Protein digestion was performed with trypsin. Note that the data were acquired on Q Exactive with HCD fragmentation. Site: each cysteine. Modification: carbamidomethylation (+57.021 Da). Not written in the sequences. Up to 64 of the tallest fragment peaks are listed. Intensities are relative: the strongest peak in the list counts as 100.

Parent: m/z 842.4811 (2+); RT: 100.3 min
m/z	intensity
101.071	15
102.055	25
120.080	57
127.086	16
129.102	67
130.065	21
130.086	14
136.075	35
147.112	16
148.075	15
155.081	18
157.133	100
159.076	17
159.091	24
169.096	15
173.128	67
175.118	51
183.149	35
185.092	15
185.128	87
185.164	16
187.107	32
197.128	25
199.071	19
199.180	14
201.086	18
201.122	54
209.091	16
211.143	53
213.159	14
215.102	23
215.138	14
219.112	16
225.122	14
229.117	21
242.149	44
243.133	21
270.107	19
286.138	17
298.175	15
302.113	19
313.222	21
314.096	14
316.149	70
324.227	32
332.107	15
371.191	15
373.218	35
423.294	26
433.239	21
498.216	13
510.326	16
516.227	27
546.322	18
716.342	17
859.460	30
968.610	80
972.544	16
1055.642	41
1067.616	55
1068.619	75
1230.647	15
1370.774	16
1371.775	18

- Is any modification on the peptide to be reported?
  No, there is none to report.

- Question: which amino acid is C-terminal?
  Residue: lysine (K).

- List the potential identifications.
  AIESDLSPILVIATNK
Estimated confidence: confident, 99%

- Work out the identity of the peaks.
  - a2, 157.133
- b2, 185.128
- y9, 968.610
- int SDL, 316.149
- y1-18, 129.102
- y10, 1055.642
- int PIL, 324.227
- b5, 516.227
- int PILV, 423.294
- imm. E, 102.055
- y4, 433.239
- y13 M+1, 1371.775
- y5, 546.322
- b7, 716.342
- y1, 147.112
- y13, 1370.774
- int ESD, 332.107
- int LSP, 298.175
- int ESD-18, 314.096
- y1-17, 130.086
- b5-18, 498.216

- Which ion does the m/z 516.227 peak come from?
  m/z 516.227 is identified as b5, representing the first 5 residues (AIESD), charge 1+.

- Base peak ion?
  The ion at m/z 157.133 is a2, corresponding to the first 2 residues (AI), charge 1+, minus CO.